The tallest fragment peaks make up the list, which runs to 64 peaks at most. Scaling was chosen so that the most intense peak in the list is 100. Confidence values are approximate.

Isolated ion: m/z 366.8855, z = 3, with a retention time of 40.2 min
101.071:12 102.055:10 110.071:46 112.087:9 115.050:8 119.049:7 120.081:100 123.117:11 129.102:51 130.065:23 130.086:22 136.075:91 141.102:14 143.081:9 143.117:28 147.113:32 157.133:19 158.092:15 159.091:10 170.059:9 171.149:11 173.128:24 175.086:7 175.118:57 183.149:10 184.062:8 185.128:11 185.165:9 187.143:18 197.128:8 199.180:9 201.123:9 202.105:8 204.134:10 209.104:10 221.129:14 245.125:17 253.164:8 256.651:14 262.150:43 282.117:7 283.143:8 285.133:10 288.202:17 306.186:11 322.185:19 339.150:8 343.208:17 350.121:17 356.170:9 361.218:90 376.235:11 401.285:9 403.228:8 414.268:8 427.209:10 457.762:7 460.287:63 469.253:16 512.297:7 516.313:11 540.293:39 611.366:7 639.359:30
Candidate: LAHFAVVVSR (0.99)
Mods: none
Molecular formula: C51H83N15O12
Theoretical neutral mass: 1097.6346 Da
Matched intensity: 51%
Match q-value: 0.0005
Explained peaks:
- immonium F, 120.081
- y(3), 361.218
- y(4), 460.287
- y(1), 175.118
- immonium H, 110.071
- y(2), 262.150
- b(5), 540.293
- b(6), 639.359
- b(3), 322.185
- a(2), 157.133
- y(3)-H2O, 343.208
- y(2)-NH3, 245.125
- b(4), 469.253
- y(1)-NH3, 158.092
- b(2), 185.128
- int. AH, 209.104
- int. AHFA, 427.209
- int. HF, 285.133
- immonium R-NH3, 112.087
- int. AHF, 356.170
- y(8)++, 457.762
- a(5), 512.297
- a(6), 611.366

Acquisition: Material from Arabidopsis thaliana was analysed. The protease used was trypsin. The peptide ions were fragmented by HCD; the mass spectrometer was Q Exactive Plus.